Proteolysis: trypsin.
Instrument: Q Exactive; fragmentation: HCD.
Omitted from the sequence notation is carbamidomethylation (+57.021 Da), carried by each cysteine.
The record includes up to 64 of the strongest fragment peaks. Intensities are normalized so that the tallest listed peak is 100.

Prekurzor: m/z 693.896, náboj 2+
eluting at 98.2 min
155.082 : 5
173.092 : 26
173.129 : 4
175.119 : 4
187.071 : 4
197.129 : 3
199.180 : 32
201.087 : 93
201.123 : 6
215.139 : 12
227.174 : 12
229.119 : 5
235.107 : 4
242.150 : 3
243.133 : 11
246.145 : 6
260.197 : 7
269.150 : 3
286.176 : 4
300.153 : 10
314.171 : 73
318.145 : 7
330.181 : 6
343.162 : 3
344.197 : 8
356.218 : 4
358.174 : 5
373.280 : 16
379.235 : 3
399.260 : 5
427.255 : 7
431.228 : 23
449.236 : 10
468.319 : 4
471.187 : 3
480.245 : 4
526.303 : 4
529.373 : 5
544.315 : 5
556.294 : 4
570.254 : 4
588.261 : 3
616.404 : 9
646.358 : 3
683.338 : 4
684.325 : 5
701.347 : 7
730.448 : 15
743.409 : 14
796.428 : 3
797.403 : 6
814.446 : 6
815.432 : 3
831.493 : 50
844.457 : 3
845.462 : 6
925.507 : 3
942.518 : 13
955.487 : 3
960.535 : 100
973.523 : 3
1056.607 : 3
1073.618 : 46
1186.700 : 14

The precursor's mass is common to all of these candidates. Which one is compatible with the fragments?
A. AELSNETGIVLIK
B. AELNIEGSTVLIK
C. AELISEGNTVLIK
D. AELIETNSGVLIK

D fits best. Number of matched b and y ions: 6 for A, 6 for B, 8 for C and 13 for D.

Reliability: near certain, 99%
Annotated peaks: 260.197 y2+, 373.280 y3+, 529.373 y5+, 616.404 y6+, 730.448 y7+, 831.493 y8+, 960.535 y9+, 1073.618 y10+, 1186.700 y11+, 201.087 b2+, 314.171 b3+, 427.255 b4+, 556.294 b5+, 942.518 y9-H2O+, 173.092 a2+, 286.176 a3+, 399.260 a4+, 199.180 internal LI-CO, 215.139 internal EL-CO, 227.174 internal LI, 243.133 internal EL, 356.218 internal ELI, 358.174 internal NSGV
Probably co-isolated: GEILQTPPPFSAK, charge 2, m/z 692.88; its peaks: 187.071 b2+, 300.153 b3+, 646.358 y6+, 743.409 y7+, 844.457 y8+